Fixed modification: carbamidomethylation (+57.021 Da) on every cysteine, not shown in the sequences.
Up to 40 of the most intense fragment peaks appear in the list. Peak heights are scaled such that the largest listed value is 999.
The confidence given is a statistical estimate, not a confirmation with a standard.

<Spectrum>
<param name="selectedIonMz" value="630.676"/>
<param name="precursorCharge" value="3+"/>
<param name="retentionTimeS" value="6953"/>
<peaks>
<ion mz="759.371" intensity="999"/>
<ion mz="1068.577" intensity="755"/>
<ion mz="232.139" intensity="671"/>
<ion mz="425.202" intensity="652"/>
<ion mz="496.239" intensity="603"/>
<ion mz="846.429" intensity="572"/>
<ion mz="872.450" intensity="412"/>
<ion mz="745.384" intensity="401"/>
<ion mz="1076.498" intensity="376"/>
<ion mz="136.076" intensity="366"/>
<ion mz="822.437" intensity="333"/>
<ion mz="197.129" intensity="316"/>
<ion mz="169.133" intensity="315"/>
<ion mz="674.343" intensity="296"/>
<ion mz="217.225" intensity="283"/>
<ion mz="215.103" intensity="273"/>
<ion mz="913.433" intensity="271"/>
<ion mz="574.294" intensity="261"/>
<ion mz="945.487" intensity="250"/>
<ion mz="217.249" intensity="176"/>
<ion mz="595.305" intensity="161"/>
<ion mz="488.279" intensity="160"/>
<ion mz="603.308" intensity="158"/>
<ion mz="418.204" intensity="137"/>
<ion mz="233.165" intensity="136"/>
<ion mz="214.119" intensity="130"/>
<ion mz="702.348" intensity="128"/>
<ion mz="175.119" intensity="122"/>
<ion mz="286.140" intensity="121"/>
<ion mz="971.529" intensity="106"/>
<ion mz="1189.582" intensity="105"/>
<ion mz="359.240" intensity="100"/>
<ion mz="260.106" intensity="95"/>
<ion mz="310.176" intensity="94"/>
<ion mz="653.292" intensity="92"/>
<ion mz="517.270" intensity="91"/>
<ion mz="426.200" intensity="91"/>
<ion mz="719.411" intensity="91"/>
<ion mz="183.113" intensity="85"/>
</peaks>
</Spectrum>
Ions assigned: 169.133 internal PV-CO, 175.119 y1, 183.113 a2, 197.129 internal PV, 214.119 internal VN, 215.103 internal VD, 232.139 y2, 286.140 internal VDA, 310.176 b3, 418.204 y4, 425.202 b4, 496.239 b5, 517.270 y5, 574.294 y6, 595.305 b6, 702.348 y8, 759.371 y9, 822.437 b8, 872.450 y10, 971.529 y11, 1068.577 y12
Assignment: (-17.03)-QVVDAVNIPVIGAGGVADGR
Estimated probability: 0.99
Elemental formula: C82H136N24O27
Calculated mass: 1889.0007 Da
Share of listed intensity explained: 63%
Cleavages seen: 14 of 19
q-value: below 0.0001
Taxon: Streptococcus mutans
Precursor neutral mass: 1889.006 Da
Likely also present: FLASHELDYIQMQVTAADEALR (4+, m/z 631.07): 359.240 y3, 488.279 y4, 603.308 y5, 674.343 y6, 745.384 y7, 846.429 y8, 913.433 b8, 1076.498 b9, 1189.582 b10

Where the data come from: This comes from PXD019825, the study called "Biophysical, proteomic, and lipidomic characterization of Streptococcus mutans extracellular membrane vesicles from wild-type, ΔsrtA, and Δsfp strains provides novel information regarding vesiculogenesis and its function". Sample organism: Streptococcus mutans serotype C. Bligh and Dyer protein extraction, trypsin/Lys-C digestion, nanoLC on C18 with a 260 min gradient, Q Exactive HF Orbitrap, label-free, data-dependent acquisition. Conditions of this sample: material: cytoplasmic membrane; medium: Terleckyj defined medium; genotype: sfp deletion. Enzymatic digestion was performed using trypsin. The instrument was Q Exactive HF.